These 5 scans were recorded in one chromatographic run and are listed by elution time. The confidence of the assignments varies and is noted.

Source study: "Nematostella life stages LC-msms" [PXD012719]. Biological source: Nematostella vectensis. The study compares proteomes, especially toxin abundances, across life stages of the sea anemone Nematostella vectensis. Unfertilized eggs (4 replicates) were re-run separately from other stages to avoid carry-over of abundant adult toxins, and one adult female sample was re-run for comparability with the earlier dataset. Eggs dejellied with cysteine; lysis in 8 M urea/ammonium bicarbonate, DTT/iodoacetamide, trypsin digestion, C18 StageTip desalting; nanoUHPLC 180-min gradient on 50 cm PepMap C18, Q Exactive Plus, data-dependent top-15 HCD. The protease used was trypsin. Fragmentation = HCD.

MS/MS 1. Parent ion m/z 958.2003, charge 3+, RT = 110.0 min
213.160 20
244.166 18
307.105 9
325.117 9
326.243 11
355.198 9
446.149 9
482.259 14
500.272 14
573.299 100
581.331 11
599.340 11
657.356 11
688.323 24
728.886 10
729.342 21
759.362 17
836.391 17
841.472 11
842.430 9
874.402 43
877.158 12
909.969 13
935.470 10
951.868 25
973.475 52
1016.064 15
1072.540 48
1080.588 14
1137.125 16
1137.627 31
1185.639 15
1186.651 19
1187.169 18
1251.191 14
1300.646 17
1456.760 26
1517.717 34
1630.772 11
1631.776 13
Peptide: EIKEVIELPVKHPELFEALGIDQPK at M+1, probability 90%
Monoisotopic mass: 2870.5793 Da | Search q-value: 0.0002 | Protein's organism: Nematostella vectensis | Precursor neutral mass: 2871.579 Da (M+1 peak)
Assignments:
244.166	y2+
355.198	y3-NH3+
482.259	b4-H2O+
500.272	b4+
581.331	b5-H2O+
599.340	b5+
657.356	y6+
728.886	y13++
841.472	b7+
877.158	y23+++
951.868	precursor-H2O+++
1016.064	b17++
1080.588	y19++
1137.125	y20++
1137.627	y20++ 13C
1186.651	y21++
1251.191	y22++
1456.760	y13+

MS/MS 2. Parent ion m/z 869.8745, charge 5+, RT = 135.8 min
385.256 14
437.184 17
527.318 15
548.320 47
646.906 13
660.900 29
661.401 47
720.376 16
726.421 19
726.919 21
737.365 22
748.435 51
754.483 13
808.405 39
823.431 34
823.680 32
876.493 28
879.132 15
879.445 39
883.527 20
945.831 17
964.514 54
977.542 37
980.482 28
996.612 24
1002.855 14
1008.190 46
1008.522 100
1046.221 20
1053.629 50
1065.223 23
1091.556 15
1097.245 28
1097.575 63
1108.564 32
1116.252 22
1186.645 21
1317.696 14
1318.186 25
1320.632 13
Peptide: TKKPLSVELGPGIMGSIFDGIQRPLKDINEMTQSIYIPR at M+3, probability 90%
Monoisotopic mass: 4341.3229 Da | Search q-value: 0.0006 | Protein's organism: Nematostella vectensis | Precursor neutral mass: 4344.336 Da (M+3 peak)
Assignments:
385.256	y3+
527.318	b10++
548.320	y4+
660.900	b13++
661.401	y5+
726.421	b14++
726.919	b14++ 13C
748.435	y6+
754.483	b7+
876.493	y7+
883.527	b8+
964.514	y25+++
977.542	y8+
996.612	b9+
1008.190	y26+++
1008.522	y26+++ 13C
1053.629	b10+
1091.556	y9-NH3+
1097.245	y29+++
1097.575	y29+++ 13C
1116.252	y30+++
1186.645	y20++
1317.696	y22++

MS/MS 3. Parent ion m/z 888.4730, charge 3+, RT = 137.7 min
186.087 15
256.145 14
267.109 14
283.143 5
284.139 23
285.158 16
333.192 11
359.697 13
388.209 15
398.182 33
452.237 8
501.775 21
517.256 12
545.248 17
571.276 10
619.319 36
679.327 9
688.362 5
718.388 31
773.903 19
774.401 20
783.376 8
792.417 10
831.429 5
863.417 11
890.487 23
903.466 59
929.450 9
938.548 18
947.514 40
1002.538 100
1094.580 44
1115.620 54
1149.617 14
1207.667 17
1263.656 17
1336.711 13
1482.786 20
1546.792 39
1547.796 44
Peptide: HEPVGVVGQVIPWNFPLLM(ox)QAWK at M+2, probability 99%
Monoisotopic mass: 2660.3937 Da | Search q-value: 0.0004 | Protein's organism: Nematostella vectensis | Precursor neutral mass: 2662.397 Da (M+2 peak)
Assignments:
186.087	int GQ
256.145	int PW-CO
267.109	b2+
284.139	int PW
285.158	int VGQ
333.192	y2+
359.697	b7++
388.209	b8++
398.182	int PWN
452.237	b9++
501.775	b10++
545.248	int PWNF
619.319	b6+
679.327	y5+
718.388	b7+
773.903	y12++
774.401	y12++ 13C
792.417	y6+
903.466	b9+
938.548	y8-CH4SO+
1002.538	b10+
1115.620	b11+
1149.617	y9+
1263.656	y10+
1482.786	y12-CH4SO+
1546.792	y12+
1547.796	y12+ 13C

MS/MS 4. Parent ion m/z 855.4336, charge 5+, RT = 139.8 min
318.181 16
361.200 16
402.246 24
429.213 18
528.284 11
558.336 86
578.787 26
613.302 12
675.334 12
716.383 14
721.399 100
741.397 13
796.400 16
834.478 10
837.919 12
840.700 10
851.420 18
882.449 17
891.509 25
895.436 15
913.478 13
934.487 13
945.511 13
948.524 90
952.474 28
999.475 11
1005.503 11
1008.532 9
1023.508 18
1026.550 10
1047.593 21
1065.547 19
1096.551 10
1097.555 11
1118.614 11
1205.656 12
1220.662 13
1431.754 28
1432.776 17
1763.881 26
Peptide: VLYAC(cam)MLTAKPC(cam)LLEPVYSVEIQC(cam)PESAVGGIYGVLNR at M+3, probability 75% / VLYAC(cam)MLTAKPC(cam)LLEPVYSVEIQ(deam)C(cam)PESAVGGIYGVLNR at M+2, probability 10%
The extra dalton could be deamidation or an isotope peak.
Protein's organism: Nematostella vectensis | Precursor neutral mass: 4272.132 Da (M+3 peak)
Assignments for the leading candidate:
361.200	y6++
402.246	y3+
558.336	y5+
613.302	int PC(cam)LLE
675.334	int PVYSVE
716.383	y14++
721.399	y6+
796.400	y15++
834.478	y7+
851.420	b7+
882.449	b15++
891.509	y8+
948.524	y9+
952.474	b8+
1005.503	b9-H2O+
1023.508	b9+
1047.593	y10+
1065.547	y20-H2O++
1096.551	b19-H2O++
1118.614	y11+
1205.656	y12+
1431.754	y14+
1763.881	b15+

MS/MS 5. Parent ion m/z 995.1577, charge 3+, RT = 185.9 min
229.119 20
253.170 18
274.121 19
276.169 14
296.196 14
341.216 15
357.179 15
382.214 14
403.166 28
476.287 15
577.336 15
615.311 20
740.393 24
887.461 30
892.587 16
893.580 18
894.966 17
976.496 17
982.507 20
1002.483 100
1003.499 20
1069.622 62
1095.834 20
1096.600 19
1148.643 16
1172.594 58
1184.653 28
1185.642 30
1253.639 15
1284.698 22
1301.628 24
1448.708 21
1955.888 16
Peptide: TLSSSTQASIEIDSLFEGIDFYTSITR at M+2, probability 85%
Monoisotopic mass: 2980.4553 Da | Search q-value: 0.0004 | Protein's organism: Nematostella vectensis | Precursor neutral mass: 2982.451 Da (M+2 peak)
Assignments:
229.119	int ID
276.169	y2+
476.287	y4+
577.336	y5+
740.393	y6+
887.461	y7+
976.496	b10+
1002.483	y8+
1003.499	y17++
1172.594	y10+
1253.639	y22++
1301.628	y11+
1448.708	y12+